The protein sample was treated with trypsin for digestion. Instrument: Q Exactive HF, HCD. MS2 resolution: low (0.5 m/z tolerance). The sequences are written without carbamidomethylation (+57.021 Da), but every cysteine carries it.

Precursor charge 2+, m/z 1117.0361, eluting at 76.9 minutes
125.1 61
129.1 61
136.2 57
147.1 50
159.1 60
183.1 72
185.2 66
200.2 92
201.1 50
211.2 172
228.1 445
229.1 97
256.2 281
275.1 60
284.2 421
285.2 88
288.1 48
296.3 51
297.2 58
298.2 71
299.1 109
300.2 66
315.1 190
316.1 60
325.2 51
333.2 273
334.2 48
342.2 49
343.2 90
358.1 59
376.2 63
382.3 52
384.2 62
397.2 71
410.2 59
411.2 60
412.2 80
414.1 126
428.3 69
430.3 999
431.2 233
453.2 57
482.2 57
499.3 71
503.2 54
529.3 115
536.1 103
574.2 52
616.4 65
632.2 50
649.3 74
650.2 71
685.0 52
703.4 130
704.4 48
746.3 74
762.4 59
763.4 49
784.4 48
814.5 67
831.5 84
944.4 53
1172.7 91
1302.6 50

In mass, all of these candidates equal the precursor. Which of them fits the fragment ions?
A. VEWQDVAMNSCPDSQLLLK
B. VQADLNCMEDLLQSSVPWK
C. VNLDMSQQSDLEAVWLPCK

Option B.

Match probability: 99%
Peak assignments: 129.1 y1-H2O; 147.1 y1; 159.1 imm(W); 200.2 a2; 211.2 b2-NH3; 228.1 b2; 299.1 b3; 315.1 y2-H2O; 333.2 y2; 397.2 b4-NH3; 412.2 y3-H2O; 414.1 b4; 430.3 y3; 431.2 y3 M+1; 499.3 a5; 529.3 y4; 616.4 y5; 703.4 y6; 704.4 y6 M+1; 784.4 b7-NH3; 831.5 y7; 944.4 y8; 1172.7 y10